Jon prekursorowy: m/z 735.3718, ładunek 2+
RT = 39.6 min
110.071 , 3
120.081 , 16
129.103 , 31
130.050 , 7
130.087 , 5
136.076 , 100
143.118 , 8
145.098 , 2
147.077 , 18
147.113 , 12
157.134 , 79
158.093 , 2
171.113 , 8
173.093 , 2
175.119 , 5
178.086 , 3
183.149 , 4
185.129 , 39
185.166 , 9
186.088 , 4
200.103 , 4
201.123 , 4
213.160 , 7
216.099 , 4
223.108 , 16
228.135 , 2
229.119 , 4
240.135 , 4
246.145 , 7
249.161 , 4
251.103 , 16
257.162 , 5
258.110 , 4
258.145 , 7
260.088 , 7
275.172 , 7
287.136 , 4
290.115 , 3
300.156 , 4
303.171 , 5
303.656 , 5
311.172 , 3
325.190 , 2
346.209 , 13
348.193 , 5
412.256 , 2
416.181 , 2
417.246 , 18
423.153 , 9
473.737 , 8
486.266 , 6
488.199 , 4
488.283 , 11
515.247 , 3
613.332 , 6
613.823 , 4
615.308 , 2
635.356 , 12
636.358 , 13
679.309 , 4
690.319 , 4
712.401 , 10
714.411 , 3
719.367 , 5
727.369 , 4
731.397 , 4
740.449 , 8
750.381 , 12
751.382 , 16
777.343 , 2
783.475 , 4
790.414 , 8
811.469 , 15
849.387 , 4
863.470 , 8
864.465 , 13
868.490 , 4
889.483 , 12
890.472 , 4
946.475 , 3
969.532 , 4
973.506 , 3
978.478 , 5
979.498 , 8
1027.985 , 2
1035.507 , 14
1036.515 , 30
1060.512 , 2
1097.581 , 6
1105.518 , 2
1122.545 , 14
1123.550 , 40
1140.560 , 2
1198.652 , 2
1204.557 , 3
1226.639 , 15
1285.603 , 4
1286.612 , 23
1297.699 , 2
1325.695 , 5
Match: AIYSGDLDFAAAQK
Match confidence: firm
Formula: C66H100N16O22 | Calculated monoisotopic mass: 1468.7198 Da | Precursor mass error: +6.3 ppm | Intensity explained: 51% | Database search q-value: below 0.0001 | Precursor neutral mass: 1468.729 Da | Order not shown by the fragments: A1-I2, G5-D6
Fragment assignments: 120.081 = imm F, 129.103 = y1-H2O, 130.087 = y1-NH3, 136.076 = imm Y, 147.113 = y1, 157.134 = a2, 185.129 = b2, 200.103 = int(AQ), 201.123 = int(DL-CO), 223.108 = int(YS-CO), 229.119 = int(DL), 251.103 = int(YS), 257.162 = y2-H2O, 258.145 = y2-NH3, 260.088 = int(SGD), 275.172 = y2, 346.209 = y3, 348.193 = b3, 417.246 = y4, 423.153 = int(YSGD), 488.283 = y5, 635.356 = y6, 750.381 = y7, 863.470 = y8, 1035.507 = y10, 1105.518 = y11-NH3, 1122.545 = y11, 1285.603 = y12

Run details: Organism: Burkholderia sp. H5.7(2011). Conditions of this sample: strain: SRS-46; genome: SAMN08567954; material: cells; treatment: uranyl nitrate; dose: 1000 µM uranium; time: 1 day; medium: 4 M medium with 0.04% yeast extract. Proteins were proteolysed with trypsin. The experiment used Q Exactive as its mass spectrometer.